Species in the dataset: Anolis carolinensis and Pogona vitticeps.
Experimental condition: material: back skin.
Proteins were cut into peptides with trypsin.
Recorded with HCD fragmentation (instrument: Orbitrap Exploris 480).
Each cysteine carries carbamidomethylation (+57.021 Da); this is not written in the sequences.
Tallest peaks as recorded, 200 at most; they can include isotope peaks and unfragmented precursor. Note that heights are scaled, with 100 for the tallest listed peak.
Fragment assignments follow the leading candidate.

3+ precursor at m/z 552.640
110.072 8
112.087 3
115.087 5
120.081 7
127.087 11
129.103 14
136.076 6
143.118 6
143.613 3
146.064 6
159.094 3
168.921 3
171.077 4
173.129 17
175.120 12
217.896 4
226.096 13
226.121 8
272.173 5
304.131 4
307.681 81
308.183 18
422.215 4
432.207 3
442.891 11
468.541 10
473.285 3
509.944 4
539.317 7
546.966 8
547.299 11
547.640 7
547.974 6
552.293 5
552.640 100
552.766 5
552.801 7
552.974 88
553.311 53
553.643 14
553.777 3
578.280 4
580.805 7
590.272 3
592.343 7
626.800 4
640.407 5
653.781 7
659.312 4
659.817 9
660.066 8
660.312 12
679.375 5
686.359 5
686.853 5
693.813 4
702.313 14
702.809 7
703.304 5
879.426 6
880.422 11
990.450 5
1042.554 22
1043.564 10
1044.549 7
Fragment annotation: y(1) (175.120) | y(2) (272.173) | y(4)(2+) (307.681) | y(11)(2+) (686.359) | y(12)(3+) (509.944) | b(9) (1042.554) | prec-17(3+) (546.966) | prec(3+) (552.640) | immonium R-17 (112.087) | immonium W (159.094) | y(4)(2+) 13C (308.183) | prec-17(3+) 13C (547.299) | prec(3+) 13C (552.974) | prec(3+) 13C2 (553.311) | prec(3+) 13C3 (553.643) | b(9) 13C (1043.564)
Assignment: KRLIEGTEDWRPR
ID confidence: 90%
Alternative assignments: none in contention
Modified residues: none; Formula: C72H118N24O21; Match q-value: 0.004; Protein match: PDZ and LIM domain protein 7 (PDLIM7, A0ABM5FKV2); Taxon: Pogona vitticeps